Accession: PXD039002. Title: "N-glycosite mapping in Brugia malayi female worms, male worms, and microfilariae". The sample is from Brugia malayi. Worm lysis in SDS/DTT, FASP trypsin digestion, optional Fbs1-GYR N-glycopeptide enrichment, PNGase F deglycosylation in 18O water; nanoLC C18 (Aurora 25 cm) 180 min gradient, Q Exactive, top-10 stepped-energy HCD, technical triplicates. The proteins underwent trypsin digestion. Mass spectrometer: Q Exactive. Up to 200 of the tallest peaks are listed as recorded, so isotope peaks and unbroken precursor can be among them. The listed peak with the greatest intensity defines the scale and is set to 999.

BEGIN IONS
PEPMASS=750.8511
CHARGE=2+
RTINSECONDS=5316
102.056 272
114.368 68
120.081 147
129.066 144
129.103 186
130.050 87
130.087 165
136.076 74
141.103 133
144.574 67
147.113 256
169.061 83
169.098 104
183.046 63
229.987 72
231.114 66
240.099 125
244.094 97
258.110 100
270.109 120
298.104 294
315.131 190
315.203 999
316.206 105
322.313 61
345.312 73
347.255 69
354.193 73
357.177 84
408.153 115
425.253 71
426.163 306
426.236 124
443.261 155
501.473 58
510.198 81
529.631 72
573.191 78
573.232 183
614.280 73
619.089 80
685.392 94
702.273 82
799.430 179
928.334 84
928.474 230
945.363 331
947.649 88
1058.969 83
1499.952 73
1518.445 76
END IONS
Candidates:
  (pyro)-QGEQFENEIQPAK (secure)
Modified residues: cyclisation to pyroglutamate on the N-terminus
Formula: C65H97N17O24
Calculated mass: 1499.6892 Da
Mass error: -1.1 ppm
Bonds covered: 10 of 12
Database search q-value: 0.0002
Source protein: Adenylate kinase isoenzyme 1 (Bm14014, A0A0H5S4P3)
Position in protein: 113-125
Observed mass: 1499.688 Da
Residues whose order the peaks leave open: Q1-G2, P11-A12
Peak labels: 102.06 immonium E, 120.08 immonium F, 129.10 y1-H2O+, 130.09 y1-NH3+, 141.10 internal PA-CO, 147.11 y1+, 169.06 b2+, 169.10 internal PA, 240.10 internal EQ-H2O, 244.09 internal EN, 258.11 internal EQ, 270.11 a3+, 298.10 b3+, 315.13 internal GEQ, 315.20 y3+, 316.21 y3+ 13C, 357.18 internal NEI, 408.15 b4-H2O+, 425.25 y4-H2O+, 426.16 b4+, 426.24 y4-NH3+, 443.26 y4+, 573.23 b5+, 685.39 y6+, 702.27 b6+, 799.43 y7+, 928.33 b8-NH3+, 928.47 y8+, 945.36 b8+